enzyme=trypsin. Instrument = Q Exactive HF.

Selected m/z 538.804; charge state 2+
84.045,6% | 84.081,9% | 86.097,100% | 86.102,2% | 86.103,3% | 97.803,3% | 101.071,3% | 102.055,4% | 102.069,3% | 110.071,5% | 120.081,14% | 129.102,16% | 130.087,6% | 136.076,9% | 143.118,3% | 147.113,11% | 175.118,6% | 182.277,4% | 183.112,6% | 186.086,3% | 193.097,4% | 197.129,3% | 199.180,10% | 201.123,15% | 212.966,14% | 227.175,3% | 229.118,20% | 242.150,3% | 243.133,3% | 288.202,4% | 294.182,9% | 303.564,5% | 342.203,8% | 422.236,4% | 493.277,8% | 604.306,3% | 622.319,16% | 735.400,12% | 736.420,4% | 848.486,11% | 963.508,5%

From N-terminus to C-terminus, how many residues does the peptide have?
It contains 10 residues.

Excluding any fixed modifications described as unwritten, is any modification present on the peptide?
Negative.

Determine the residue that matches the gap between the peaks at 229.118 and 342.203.
That is a gap of 113.085, so it matches leucine or isoleucine (L/I) (residue mass 113.084).

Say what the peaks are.
  147.113 y1
  294.182 y2
  422.236 y4
  493.277 y5
  622.319 y6
  735.400 y7
  848.486 y8
  963.508 y9
  229.118 b2
  342.203 b3
  129.102 y1-H2O
  130.087 y1-NH3
  604.306 y6-H2O
  201.123 a2
  199.180 internal-LI-CO
  227.175 internal-LI
  243.133 internal-IE
  84.045 immonium E-H2O
  84.081 immonium K-NH3
  86.097 immonium L/I
  102.055 immonium E
  120.081 immonium F

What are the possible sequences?
IDLIEAGAFK (99%)